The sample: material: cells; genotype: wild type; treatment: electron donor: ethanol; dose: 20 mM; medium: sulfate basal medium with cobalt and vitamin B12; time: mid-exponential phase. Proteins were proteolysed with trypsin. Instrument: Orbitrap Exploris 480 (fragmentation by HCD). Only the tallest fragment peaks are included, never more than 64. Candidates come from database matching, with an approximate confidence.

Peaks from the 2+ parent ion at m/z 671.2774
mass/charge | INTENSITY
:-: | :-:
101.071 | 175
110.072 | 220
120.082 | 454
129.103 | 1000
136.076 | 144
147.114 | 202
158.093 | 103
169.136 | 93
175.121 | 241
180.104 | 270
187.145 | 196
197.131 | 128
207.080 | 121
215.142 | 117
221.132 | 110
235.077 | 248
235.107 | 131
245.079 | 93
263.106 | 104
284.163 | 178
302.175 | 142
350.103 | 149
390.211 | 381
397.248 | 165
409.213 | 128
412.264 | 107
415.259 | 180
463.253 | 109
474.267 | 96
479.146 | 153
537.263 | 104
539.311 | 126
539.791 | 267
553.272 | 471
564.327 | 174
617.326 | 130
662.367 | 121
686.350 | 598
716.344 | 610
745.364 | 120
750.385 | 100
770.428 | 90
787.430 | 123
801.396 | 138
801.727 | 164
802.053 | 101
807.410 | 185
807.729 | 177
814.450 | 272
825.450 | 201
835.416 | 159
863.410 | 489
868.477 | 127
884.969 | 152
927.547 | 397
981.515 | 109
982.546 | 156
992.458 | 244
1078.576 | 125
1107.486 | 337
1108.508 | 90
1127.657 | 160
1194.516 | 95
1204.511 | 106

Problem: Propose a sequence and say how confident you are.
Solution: M(+15.99)SDEFYYGTGR
Match confidence: confident

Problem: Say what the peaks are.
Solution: Imm-F 120.082, Imm-Y 136.076, y1-NH3 158.093, y1 175.121, a2 207.080, b2 235.077, b3 350.103, y4 390.211, b4 479.146, y5 553.272, y6 716.344, y7 863.410, y8 992.458, y9 1107.486, y10 1194.516
Probable co-eluting peptide: TLSIIKPDAVER [z=2] - b2 215.142, b3 302.175, b4 415.259, y4 474.267, y6 686.350, y7 814.450, y10 1127.657